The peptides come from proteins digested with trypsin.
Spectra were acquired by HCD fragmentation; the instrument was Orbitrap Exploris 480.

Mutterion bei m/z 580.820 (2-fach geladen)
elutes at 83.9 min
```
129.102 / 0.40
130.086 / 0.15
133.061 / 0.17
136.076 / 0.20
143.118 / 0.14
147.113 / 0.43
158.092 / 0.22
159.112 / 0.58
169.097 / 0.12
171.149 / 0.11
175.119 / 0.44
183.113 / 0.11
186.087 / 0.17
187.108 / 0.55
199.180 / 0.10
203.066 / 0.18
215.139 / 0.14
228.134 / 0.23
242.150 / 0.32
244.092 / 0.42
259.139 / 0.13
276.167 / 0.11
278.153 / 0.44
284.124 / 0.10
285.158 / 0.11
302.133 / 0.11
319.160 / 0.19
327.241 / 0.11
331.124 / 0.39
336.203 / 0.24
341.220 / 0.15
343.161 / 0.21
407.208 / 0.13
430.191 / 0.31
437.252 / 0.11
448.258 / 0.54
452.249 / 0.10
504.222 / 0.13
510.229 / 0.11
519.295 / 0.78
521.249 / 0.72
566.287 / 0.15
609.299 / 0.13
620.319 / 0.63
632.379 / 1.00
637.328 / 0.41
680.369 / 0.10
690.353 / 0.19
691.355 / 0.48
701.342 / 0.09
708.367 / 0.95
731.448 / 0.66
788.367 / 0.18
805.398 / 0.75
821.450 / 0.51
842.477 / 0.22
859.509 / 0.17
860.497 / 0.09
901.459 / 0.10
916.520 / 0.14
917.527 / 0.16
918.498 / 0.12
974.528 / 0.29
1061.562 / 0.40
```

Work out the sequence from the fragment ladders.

The precursor m/z of 580.820 at charge 2+ translates to a neutral mass of 1159.625 Da.

Here is the y series, read from the C-terminus and starting from water plus a proton (19.018):
y1 147.113: +128.095 = K
y2 278.153: +131.040 = M
y4 448.258: +170.105 = tentatively A + V, or G + L/I, order unknown
y5 519.295: +71.037 = A
y6 632.379: +113.084 = L/I
y7 731.448: +99.069 = V
y8 859.509: +128.061 = Q
y9 974.528: +115.019 = D
y10 1061.562: +87.034 = S
MH+ exceeds the last y ion by 99.07, corresponding to V

b fragments, read from the N-terminus, starting with one proton (1.007):
b2 187.108: +186.101 = tentatively S + V, order unknown
b3 302.133: +115.025 = D
b4 430.191: +128.058 = Q

From these steps alone: VSDQVLA[gap 170.105]MK. Each L may be isoleucine.

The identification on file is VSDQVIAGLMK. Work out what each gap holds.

The gap of 170.105 is GL, calculated 170.106.
The whole peptide comes to 1159.627 Da, against 1159.625 measured.

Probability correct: 99%
Assigned peaks:
147.113	y1
278.153	y2
448.258	y4
519.295	y5
632.379	y6
731.448	y7
859.509	y8
974.528	y9
1061.562	y10
187.108	b2
302.133	b3
430.191	b4
129.102	y1-H2O
130.086	y1-NH3
842.477	y8-NH3
169.097	b2-H2O
284.124	b3-H2O
159.112	a2
242.150	int(IAG)
331.124	int(SDQ)
341.220	int(QVI)
343.161	int(DQV)
Looks chimeric with: VVHTEAALLNAVNMTR (3+), giving y1 175.119, y2 276.167, b3 336.203, y3 407.208, b4 437.252, y4 521.249, y5 620.319, b6 637.328, y6 691.355, b7 708.367, y7 805.398, b8 821.450